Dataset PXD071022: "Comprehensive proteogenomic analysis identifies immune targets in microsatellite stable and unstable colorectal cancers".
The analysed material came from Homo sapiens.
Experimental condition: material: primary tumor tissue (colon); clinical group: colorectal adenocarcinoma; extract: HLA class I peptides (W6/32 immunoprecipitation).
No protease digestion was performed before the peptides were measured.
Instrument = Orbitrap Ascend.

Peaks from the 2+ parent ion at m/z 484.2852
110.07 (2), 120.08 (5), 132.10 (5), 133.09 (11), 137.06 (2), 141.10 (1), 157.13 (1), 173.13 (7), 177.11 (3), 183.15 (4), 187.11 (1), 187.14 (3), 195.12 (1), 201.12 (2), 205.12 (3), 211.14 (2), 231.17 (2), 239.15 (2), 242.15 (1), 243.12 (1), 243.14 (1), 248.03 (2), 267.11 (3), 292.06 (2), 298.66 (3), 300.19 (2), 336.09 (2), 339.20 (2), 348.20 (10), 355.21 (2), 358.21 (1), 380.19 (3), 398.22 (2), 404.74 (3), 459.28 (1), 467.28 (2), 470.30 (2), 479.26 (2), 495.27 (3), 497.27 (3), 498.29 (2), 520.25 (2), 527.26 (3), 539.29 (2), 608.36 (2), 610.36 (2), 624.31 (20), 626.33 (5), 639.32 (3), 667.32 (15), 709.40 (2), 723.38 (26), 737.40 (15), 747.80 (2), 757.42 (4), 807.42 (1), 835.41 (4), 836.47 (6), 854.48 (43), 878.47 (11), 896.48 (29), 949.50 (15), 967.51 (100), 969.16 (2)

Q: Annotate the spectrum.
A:
y(1)+ 132.10
y(2)+ 231.17
y(4)+ 497.27
y(5)+ 610.36
y(6)+ 757.42
y(7)+ 854.48
b(2)+ 211.14
b(3)+ 358.21
b(5)+ 608.36
b(6)+ 737.40
b(7)+ 836.47
y(4)-H2O+ 479.26
a(2)+ 183.15
a(6)+ 709.40
int(LHE) 380.19
int(PFLH) 495.27
int(FLHE) 527.26
int(PFLHE) 624.31
int(PFLHEV) 723.38
H immonium 110.07
F immonium 120.08

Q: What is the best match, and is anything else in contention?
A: LPFLHEVL
Confidence: very strong

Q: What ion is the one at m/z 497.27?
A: m/z 497.27: y(4)+, the last 4 residues (HEVL), charge 1+.